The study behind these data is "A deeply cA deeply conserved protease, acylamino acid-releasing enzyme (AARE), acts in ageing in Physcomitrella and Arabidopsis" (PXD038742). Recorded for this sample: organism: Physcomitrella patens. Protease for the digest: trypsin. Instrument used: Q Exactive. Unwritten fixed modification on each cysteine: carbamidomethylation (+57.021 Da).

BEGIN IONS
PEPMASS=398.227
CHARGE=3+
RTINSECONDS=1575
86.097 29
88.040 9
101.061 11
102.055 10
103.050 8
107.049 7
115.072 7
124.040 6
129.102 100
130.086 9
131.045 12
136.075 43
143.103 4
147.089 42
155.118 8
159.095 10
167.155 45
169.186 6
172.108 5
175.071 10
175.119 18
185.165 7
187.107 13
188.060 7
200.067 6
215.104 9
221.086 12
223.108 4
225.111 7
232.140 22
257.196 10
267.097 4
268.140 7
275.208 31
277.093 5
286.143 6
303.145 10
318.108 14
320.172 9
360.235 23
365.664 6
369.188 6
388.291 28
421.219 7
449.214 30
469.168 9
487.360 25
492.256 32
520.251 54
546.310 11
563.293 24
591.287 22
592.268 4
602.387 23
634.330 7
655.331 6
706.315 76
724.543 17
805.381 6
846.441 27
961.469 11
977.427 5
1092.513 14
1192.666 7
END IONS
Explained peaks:
* 275.208 = y(2)
* 388.291 = y(3)
* 487.360 = y(4)
* 602.387 = y(5)
* 320.172 = b(2)
* 449.214 = b(3)
* 225.111 = b(3)++
* 520.251 = b(4)
* 591.287 = b(5)
* 706.315 = b(6)
* 805.381 = b(7)
* 129.102 = y(1)-H2O
* 130.086 = y(1)-NH3
* 257.196 = y(2)-H2O
* 303.145 = b(2)-NH3
* 421.219 = a(3)
* 492.256 = a(4)
* 563.293 = a(5)
* 1192.666 = prec
* 86.097 = imm(L/I)
* 88.040 = imm(D)
* 102.055 = imm(E)
* 136.075 = imm(Y)
Candidate sequences:
#1 YREAADVIKK, 0.99
Modified residues: none | Molecular formula: C53H89N15O16 | Cleavages seen: 7 of 9 | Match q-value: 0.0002 | Stretches of unproven order: Y1-R2